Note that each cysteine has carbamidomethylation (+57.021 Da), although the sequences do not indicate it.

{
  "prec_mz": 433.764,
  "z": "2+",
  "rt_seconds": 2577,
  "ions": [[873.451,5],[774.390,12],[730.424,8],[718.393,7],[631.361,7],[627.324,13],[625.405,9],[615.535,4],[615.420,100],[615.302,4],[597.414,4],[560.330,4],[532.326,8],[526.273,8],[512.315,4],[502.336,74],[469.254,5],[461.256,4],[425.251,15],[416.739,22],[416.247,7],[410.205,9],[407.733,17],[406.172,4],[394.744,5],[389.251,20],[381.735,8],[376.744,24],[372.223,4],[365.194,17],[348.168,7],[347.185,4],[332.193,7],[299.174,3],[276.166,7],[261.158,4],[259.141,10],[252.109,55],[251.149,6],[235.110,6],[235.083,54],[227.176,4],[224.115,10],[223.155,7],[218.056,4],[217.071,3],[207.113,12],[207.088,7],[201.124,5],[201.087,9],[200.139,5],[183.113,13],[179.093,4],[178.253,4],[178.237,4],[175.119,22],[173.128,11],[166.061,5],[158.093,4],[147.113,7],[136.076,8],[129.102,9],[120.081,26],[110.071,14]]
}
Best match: NHLLLTR, probability 0.99
PTMs: none
Formula: C38H67N13O10
Theoretical neutral mass: 865.5134 Da
From protein: Serine palmitoyltransferase 1 (sptl-1, P91079)
Residues: 409-415
Ion assignments: 615.420 (y5); 502.336 (y4); 252.109 (b2); 235.083 (b2-NH3); 376.744 (y6 2+); 175.119 (y1); 389.251 (y3); 365.194 (b3); 425.251 (p-NH3 2+); 110.071 (immonium H); 259.141 (y2-NH3); 224.115 (a2); 348.168 (b3-NH3); 223.155 (internal-HL-CO); 276.166 (y2); 251.149 (internal-HL); 372.223 (y3-NH3); 461.256 (b4-NH3); 597.414 (y5-H2O); 158.093 (y1-NH3); 227.176 (internal-LL); 347.185 (b3-H2O)

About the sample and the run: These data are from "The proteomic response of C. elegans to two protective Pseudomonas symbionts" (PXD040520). The sample derives from Caenorhabditis elegans. Recorded for this sample: material: whole body; genotype: wild type; treatment: Escherichia coli OP50 (control); time: 12 h post L4 (young adult); medium: peptone-free medium plates. The enzyme used for digestion was trypsin. These are HCD spectra acquired on Orbitrap Fusion Lumos.